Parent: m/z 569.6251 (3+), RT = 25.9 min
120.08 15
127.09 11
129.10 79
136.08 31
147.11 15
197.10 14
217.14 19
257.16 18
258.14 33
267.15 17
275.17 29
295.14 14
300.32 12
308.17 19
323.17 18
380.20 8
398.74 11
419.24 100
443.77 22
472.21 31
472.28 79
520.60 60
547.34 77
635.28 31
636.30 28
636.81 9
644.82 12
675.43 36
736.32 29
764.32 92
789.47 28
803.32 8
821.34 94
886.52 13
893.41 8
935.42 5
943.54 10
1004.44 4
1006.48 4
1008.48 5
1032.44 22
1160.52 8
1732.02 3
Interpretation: GREEYEGPNKKPRF, 99%
Modified residues: none | Calculated monoisotopic mass: 1705.8536 Da | Precursor mass error: -0.1 ppm | Share of listed intensity explained: 66% | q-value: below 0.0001 | From protein: Splicing factor, proline- and glutamine-rich (Sfpq, Q8VIJ6) | Protein positions: 686-699 | Measured neutral mass: 1705.853 Da | Order not fixed by the main ion series: G1-E4, P12-F14
Marked peaks: 120.08 [imm(F)] | 136.08 [imm(Y)] | 197.10 [b2-NH3] | 419.24 [y3] | 443.77 [y7^2+] | 472.21 [b4] | 472.28 [y8^2+] | 547.34 [y4] | 635.28 [b5] | 636.30 [b11-NH3^2+] | 644.82 [b11^2+] | 675.43 [y5] | 736.32 [a6] | 764.32 [b6] | 789.47 [y6] | 803.32 [b7-H2O] | 821.34 [b7] | 886.52 [y7] | 943.54 [y8] | 1004.44 [a9] | 1032.44 [b9] | 1160.52 [b10]

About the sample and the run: Sample from Mus musculus. The sample: material: nuclear extract; extract: GFP-trap immunoprecipitate. Digestion enzyme: trypsin. For these measurements the instrument was Q Exactive HF-X and fragmentation was done by HCD.